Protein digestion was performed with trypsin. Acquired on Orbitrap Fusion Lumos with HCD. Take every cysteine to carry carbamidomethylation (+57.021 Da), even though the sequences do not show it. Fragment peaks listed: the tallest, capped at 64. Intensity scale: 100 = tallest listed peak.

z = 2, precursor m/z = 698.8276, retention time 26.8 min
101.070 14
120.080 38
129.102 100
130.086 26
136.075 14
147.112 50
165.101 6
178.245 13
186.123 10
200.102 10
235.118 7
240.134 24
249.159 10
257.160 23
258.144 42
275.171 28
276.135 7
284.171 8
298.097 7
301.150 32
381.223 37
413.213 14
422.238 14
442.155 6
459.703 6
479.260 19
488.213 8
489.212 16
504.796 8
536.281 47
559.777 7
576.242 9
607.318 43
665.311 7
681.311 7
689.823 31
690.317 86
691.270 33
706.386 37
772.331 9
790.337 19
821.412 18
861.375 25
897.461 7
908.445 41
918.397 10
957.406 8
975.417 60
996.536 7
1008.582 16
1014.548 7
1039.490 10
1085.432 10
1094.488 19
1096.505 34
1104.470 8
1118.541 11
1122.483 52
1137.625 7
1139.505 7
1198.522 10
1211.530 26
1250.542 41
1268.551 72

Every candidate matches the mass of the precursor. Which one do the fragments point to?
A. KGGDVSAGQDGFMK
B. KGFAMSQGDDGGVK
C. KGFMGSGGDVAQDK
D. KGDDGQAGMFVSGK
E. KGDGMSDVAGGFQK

Choice E, KGDGMSDVAGGFQK.

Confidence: 0.99
Fragment ions: 129.102 is y1-H2O, 690.317 is precursor-NH3++, 1268.551 is y13, 975.417 is b11, 1122.483 is b12, 147.112 is y1, 536.281 is y5, 607.318 is y6, 258.144 is y2-NH3, 908.445 is y9, 1250.542 is b13, 120.080 is immonium F, 706.386 is y7, 1096.505 is y11, 691.270 is b7, 301.150 is b3, 689.823 is precursor-H2O++, 275.171 is y2, 130.086 is y1-NH3, 1211.530 is y12, 861.375 is b9, 257.160 is y2-H2O, 790.337 is b8, 1094.488 is a12, 479.260 is y4, 821.412 is y8, 489.212 is b5, 101.070 is immonium Q, 422.238 is y3, 186.123 is b2, 1039.490 is y10, 918.397 is b10, 772.331 is b8-H2O, 576.242 is b6, 1104.470 is b12-H2O, 488.213 is b11++, 957.406 is b11-H2O, 276.135 is internal FQ, 459.703 is b10++